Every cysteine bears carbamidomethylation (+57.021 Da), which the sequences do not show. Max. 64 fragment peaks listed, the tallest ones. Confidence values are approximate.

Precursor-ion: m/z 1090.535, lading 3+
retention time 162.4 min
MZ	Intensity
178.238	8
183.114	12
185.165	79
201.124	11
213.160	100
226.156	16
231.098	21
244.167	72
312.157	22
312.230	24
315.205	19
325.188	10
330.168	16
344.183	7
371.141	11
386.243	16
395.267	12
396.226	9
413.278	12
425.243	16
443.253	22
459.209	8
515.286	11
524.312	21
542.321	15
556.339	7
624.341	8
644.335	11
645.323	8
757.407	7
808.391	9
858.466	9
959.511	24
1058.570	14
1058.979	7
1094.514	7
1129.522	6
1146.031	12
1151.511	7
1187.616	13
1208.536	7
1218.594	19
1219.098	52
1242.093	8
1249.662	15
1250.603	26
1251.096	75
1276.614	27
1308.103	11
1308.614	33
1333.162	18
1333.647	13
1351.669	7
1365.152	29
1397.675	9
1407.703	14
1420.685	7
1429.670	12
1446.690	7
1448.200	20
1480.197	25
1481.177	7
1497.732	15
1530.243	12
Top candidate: VIVTEIDPINALQAAM[Oxidation]EGYEVTTLEEAAPK with a potassium ion in place of a proton (+37.956 Da); the site is not settled (confidence 85%) / VIVTEIDP[Oxidation]INALQAAMEGYEVTTLEEAAPK plus a potassium ion in place of a proton (+37.956 Da), site not determined (confidence 5%)
Explained peaks, taking the likeliest candidate: internal-VT-H2O 183.114, a2 185.165, internal-VT 201.124, b2 213.160, y2-H2O 226.156, internal-TE 231.098, y2 244.167, internal-VTE-H2O 312.157, b3 312.230, y3 315.205, internal-PIN 325.188, internal-VTE 330.168, internal-TEI 344.183, y4 386.243, b4-H2O 395.267, internal-PINA 396.226, b4 413.278, internal-IVTE 443.253, internal-TEID 459.209, y5 515.286, b5-H2O 524.312, b5 542.321, y6 644.335, y7 757.407, y8 858.466, y9 959.511, y10 1058.570, y11 1187.616, y23-CH4SO 2+ 1218.594, y23-CH4SO 2+ 13C 1219.098, y23-NH3 2+ 1242.093, y23 2+ 1250.603, y23 2+ 13C 1251.096, y24 2+ 1308.103, y12-NH3 1333.647, y13 1407.703

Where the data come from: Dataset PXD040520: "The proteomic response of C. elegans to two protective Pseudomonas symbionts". This sample is of Caenorhabditis elegans origin. Sample details: material: whole body; genotype: wild type; treatment: Escherichia coli OP50 (control); time: 12 h post L4 (young adult); medium: peptone-free medium plates. The protease used was trypsin. MS instrument: Orbitrap Fusion Lumos | fragmentation: HCD.